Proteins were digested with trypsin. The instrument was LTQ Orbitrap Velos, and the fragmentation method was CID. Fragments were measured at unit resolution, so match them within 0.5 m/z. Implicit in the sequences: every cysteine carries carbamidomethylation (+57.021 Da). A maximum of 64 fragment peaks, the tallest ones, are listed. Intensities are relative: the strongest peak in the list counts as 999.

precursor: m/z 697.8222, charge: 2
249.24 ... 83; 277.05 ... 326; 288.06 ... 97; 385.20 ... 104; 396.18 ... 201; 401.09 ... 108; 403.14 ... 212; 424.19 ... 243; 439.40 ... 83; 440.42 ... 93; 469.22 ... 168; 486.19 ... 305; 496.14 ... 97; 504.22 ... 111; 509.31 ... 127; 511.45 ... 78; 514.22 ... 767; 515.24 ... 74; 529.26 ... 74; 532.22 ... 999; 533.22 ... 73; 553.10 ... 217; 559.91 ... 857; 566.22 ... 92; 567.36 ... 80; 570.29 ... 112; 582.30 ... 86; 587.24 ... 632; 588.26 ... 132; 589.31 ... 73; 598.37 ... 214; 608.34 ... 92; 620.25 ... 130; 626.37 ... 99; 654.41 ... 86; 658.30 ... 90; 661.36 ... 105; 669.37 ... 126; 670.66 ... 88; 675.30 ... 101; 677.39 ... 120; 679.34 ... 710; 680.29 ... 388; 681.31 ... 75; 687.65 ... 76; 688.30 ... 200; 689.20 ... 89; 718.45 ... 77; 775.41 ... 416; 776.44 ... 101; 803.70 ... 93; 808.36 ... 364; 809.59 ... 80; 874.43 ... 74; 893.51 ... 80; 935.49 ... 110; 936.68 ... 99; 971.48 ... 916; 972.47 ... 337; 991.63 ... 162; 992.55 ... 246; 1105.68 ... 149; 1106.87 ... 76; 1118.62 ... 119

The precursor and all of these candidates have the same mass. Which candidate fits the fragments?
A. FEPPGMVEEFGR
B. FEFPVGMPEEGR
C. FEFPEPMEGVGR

Answer: B

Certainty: very strong
Ions assigned: a_2 (249.24), b_2 (277.05), a_3 (396.18), b_3 (424.19), y_9 2+ (486.19), y_10 2+ (559.91), y_5-NH3 (570.29), y_5 (587.24), y_5 isotope (588.26), b_5 (620.25), b_6 (677.39), y_6 (718.45), y_7 (775.41), y_7 isotope (776.44), b_7 (808.36), y_8 (874.43), y_9 (971.48), y_9 isotope (972.47), y_10 (1118.62)